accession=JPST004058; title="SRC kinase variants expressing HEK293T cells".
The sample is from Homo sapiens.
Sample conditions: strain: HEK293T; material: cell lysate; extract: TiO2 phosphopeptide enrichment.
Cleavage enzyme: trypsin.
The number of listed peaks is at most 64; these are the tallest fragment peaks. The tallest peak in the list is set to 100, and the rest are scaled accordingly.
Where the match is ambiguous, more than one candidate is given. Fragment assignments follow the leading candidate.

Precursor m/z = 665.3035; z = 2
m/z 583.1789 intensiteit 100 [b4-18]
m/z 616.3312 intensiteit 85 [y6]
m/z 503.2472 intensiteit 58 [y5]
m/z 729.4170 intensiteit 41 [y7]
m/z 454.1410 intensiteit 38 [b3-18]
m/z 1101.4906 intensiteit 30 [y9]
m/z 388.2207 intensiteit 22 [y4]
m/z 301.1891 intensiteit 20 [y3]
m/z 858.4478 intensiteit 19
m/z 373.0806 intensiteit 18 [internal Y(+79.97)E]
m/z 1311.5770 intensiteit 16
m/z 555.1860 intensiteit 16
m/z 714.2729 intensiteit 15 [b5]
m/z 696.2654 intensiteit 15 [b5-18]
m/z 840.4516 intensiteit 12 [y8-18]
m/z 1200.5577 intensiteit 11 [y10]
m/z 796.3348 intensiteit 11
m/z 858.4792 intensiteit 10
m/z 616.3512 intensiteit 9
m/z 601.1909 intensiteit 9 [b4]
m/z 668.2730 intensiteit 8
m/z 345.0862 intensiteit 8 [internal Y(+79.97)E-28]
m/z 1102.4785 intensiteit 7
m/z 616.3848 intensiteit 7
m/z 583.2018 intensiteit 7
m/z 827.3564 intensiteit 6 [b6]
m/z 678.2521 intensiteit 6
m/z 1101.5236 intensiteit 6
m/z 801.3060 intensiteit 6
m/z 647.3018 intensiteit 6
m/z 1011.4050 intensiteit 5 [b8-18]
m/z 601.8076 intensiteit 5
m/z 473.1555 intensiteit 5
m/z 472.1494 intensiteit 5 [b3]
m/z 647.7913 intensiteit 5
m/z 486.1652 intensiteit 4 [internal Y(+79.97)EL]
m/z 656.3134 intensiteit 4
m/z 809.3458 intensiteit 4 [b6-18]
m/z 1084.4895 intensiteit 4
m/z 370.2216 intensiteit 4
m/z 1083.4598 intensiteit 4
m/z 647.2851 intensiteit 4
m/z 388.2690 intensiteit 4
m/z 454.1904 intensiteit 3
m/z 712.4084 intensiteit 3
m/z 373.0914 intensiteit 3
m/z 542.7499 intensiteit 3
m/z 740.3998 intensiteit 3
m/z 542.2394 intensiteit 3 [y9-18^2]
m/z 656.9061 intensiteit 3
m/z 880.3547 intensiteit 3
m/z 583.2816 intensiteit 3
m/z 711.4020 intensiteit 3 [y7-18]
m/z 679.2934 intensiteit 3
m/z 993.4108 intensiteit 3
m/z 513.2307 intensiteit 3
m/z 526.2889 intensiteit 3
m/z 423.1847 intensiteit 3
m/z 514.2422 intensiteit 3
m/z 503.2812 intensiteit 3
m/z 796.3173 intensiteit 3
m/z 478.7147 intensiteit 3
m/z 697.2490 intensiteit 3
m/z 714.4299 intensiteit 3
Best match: EVY(+79.97)ELLDSPGK
Confidence: firm, 99%
PTMs: phosphorylation on Y3; Formula: C56H89N12O23P; Matched intensity: 69%; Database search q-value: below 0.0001; Protein's organism: Homo sapiens; Neutral mass: 1328.592 Da; Order not shown by the fragments: P9-K11